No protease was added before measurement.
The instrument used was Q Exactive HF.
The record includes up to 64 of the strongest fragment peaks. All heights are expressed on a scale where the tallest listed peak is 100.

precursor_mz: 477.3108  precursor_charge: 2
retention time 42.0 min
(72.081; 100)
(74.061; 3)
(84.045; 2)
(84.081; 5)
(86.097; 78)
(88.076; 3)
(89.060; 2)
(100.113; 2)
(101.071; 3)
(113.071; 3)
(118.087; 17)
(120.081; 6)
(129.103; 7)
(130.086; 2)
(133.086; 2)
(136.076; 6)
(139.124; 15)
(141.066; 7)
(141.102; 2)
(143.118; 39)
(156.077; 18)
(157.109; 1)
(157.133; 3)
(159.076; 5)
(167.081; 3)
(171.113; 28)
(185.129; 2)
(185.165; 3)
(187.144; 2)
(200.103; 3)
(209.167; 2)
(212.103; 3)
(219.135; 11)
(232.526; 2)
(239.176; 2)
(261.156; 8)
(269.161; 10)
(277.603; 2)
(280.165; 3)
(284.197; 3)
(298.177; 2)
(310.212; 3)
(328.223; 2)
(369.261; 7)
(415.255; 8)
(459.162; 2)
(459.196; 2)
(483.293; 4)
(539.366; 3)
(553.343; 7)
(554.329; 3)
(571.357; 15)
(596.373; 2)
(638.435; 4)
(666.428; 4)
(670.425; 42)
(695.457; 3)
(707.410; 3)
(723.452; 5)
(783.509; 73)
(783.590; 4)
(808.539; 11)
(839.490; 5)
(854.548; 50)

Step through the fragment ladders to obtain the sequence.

The neutral mass is 952.607 Da for the 2+ precursor at m/z 477.3108.

y series (read from the C-terminus; start 19.018, water plus a proton):
y1 118.087: +99.069 = V
y? 415.255: +297.168 = a gap of unknown composition
y? 571.357: +156.102 = R
y? 670.425: +99.068 = V
y? 783.509: +113.084 = L/I
y? 854.548: +71.039 = A
Mass difference, last y ion to MH+: 99.07 = V

From the N-terminus, the b series, with one proton (1.007) as its origin:
b2 171.113: +170.106 = tentatively A + V, or G + L/I, order unknown
b3 284.197: +113.084 = L/I
b5 539.366: +255.169 = tentatively R + V, order unknown
b7 723.452: +184.086 = tentatively P + S, order unknown
From the final b ion to the full peptide (MH+, water subtracted): 212.15 = tentatively L/I + V, order unknown

Between the cleavages of b 723.452 and y 118.087, by the precursor mass: 113.08 = L/I

Combined: VALVR<184.086>LV. These steps give only the mass of each gap. L is written for L/I.

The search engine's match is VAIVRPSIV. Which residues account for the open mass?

PS accounts for the 184.086 gap (calc. 184.085).
Total: 952.607 Da calculated, 952.607 Da from the precursor.

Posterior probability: 98%
Matched peaks: 72.081 immonium V; 86.097 immonium L/I; 118.087 y1; 143.118 a2; 157.133 int. AI-CO; 171.113 b2; 185.129 int. AI; 280.165 int. PSI-H2O; 284.197 b3; 298.177 int. PSI; 369.261 int. IVR; 415.255 y4; 539.366 b5; 553.343 y5-H2O; 554.329 y5-NH3; 571.357 y5; 670.425 y6; 695.457 a7; 723.452 b7; 783.509 y7; 854.548 y8